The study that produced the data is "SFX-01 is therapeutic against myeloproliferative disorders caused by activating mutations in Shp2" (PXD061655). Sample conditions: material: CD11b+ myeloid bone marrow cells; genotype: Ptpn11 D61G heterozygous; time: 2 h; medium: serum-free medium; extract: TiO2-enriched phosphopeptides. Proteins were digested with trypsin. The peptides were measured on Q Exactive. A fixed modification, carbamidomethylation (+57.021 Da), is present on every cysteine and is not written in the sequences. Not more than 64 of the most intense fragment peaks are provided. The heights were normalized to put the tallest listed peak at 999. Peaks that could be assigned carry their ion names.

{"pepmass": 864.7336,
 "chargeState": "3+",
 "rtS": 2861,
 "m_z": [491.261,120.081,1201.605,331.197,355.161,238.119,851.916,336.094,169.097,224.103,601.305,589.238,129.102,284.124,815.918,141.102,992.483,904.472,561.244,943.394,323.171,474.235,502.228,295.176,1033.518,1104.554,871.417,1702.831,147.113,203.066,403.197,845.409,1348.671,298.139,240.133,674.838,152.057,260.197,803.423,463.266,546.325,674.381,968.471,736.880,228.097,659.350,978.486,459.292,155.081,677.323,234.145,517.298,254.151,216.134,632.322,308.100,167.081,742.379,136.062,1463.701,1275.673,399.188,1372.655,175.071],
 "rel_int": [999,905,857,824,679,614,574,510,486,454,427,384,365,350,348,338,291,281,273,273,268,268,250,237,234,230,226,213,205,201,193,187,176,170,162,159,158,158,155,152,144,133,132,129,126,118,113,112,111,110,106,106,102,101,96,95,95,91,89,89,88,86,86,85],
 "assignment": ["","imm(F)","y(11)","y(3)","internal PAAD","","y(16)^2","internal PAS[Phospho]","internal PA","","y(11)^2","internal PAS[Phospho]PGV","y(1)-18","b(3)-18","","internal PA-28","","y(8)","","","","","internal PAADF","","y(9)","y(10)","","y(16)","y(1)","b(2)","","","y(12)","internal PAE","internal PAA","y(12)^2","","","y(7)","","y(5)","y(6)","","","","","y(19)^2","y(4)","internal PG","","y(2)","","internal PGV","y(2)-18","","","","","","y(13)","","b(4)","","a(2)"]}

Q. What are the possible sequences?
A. DSVPAS[Phospho]PGVPAADFPAETEQSKPSK [very strong]

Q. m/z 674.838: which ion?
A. m/z 674.838 is identified as y(12)^2, representing the last 12 residues (FPAETEQSKPSK), charge 2+.

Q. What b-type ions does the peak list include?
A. b2 and b4.